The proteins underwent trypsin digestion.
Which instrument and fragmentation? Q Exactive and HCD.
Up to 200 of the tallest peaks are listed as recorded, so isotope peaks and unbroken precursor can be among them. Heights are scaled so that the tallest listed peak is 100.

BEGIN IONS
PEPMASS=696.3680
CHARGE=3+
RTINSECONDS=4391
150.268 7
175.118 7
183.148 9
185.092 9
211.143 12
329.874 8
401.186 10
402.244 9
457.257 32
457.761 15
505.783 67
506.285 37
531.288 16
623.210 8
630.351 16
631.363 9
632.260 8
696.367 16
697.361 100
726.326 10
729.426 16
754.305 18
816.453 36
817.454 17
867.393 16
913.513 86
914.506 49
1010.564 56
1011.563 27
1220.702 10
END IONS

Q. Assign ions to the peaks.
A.
y1: 175.118
y3: 402.244
y4: 531.288
y5: 630.351
y6: 729.426
y7: 816.453
y8: 913.513
y8^2: 457.257
y9: 1010.564
y9^2: 505.783
y11: 1220.702
b7: 754.305
b8: 867.393
parent^3: 696.367
int. IP-CO: 183.148
int. PS: 185.092
int. IP: 211.143
y8^2 13C: 457.761
y9^2 13C: 506.285
y7 13C: 817.454
y9 13C: 1011.563

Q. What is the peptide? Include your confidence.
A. IADSM[Oxidation]GYIPLPPSVVEQVR
Estimated confidence: 0.99

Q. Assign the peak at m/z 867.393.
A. What appears at m/z 867.393 is b8, namely the first 8 residues (IADSMGYI), charge 1+.